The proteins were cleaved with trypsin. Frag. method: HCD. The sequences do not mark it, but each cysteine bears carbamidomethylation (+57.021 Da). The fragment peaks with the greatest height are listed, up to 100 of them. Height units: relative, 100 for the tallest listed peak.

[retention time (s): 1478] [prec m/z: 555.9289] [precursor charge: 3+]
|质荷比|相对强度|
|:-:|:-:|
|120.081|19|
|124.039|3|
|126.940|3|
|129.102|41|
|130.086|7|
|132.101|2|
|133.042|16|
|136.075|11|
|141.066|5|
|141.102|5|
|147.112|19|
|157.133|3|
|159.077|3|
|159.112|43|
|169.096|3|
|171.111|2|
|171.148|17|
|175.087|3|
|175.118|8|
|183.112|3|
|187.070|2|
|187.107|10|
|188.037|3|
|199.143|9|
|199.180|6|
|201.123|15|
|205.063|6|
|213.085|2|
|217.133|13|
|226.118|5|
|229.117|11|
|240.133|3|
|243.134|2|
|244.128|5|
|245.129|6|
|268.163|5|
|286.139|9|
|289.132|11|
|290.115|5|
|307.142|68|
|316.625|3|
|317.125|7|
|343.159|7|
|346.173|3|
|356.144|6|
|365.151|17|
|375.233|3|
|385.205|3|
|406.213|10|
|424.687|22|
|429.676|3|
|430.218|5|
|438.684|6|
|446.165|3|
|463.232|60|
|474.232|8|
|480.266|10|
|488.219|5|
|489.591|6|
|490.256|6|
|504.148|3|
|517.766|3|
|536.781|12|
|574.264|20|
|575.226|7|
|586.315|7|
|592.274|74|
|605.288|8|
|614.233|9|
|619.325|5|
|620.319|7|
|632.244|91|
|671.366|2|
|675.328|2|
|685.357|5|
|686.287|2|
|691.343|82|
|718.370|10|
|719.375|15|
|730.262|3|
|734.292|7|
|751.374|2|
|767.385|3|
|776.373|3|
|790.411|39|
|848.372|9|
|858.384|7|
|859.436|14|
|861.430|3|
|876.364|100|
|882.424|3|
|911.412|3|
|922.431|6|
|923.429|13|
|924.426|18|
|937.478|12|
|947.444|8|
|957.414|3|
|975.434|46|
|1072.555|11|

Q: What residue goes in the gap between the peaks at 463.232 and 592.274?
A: The observed gap, 129.042, agrees with the residue mass of glutamate (E), 129.043.

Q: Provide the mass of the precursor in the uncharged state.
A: By the relation M = (m/z − 1.00728) × 3, M is 1664.765 Da.

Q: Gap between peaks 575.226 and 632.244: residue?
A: It works out to 57.018, which fits glycine (G) (residue mass 57.021).

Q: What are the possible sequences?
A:
1) KCDGGGGPFVVEGVCK - 99%

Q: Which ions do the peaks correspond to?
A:
120.081 → imm. F
129.102 → y1-H2O
130.086 → y1-NH3
133.042 → imm. C(cam)
147.112 → y1
159.077 → internal EG-CO
171.148 → internal VV-CO
187.070 → internal EG
199.143 → internal VV
201.123 → internal VE-CO
217.133 → internal PF-CO
229.117 → internal VE
245.129 → internal PF
286.139 → internal VEG
289.132 → b2
290.115 → y2-NH3
307.142 → y2
316.625 → b7^2+
317.125 → internal GVC
346.173 → y6^2+
356.144 → b8-H2O^2+
365.151 → b8^2+
385.205 → internal VVEG
406.213 → y3
429.676 → b9-H2O^2+
438.684 → b9^2+
463.232 → y4
488.219 → b10^2+
517.766 → y9^2+
574.264 → y5-H2O
575.226 → b6
592.274 → y5
614.233 → b7-H2O
632.244 → b7
691.343 → y6
790.411 → y7
848.372 → a9
876.364 → b9
937.478 → y8
947.444 → a10
957.414 → b10-H2O
975.434 → b10

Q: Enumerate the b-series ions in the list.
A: b2, b6, b7, b8, b9 and b10.

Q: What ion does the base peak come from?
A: mz=876.364; ion=b9; description=the first 9 residues (KCDGGGGPF), charge 1+